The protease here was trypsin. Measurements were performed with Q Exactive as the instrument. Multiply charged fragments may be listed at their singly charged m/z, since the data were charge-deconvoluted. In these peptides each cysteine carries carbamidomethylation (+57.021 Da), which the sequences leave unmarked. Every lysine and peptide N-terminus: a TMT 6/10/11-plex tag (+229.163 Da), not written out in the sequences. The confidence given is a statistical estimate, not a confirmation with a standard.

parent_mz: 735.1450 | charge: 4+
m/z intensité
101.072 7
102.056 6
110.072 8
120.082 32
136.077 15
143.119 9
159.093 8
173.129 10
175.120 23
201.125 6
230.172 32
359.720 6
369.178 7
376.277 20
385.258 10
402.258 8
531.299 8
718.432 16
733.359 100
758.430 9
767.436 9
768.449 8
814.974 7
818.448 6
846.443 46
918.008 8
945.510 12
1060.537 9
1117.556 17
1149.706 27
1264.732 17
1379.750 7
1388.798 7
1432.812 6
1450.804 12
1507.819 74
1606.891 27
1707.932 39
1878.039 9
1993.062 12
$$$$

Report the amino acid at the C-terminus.
That is arginine (R).

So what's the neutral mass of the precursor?
2936.551 Da; that is (m/z − 1.00728) times 4.

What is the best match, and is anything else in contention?
TAESDIVDGLTVGADDYMLKPIR
Estimated confidence: 0.99
Could also be: nothing close

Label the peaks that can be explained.
* 175.120 = y1
* 385.258 = y3
* 1149.706 = y7
* 1264.732 = y8
* 1379.750 = y9
* 1450.804 = y10
* 1507.819 = y11
* 1606.891 = y12
* 1707.932 = y13
* 1878.039 = y15
* 1993.062 = y16
* 402.258 = b2
* 531.299 = b3
* 733.359 = b5
* 846.443 = b6
* 945.510 = b7
* 1060.537 = b8
* 1117.556 = b9
* 818.448 = a6
* 173.129 = int TV-CO
* 201.125 = int TV
* 102.056 = immonium E
* 136.077 = immonium Y
* 230.172 = whole tag

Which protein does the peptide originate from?
Response regulator transcription factor (H16_B2197, Q0JZ45), residues 83 to 105.

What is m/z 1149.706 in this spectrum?
The peak at m/z 1149.706 is the ion y7, which here means the last 7 residues (YMLKPIR), charge 1+.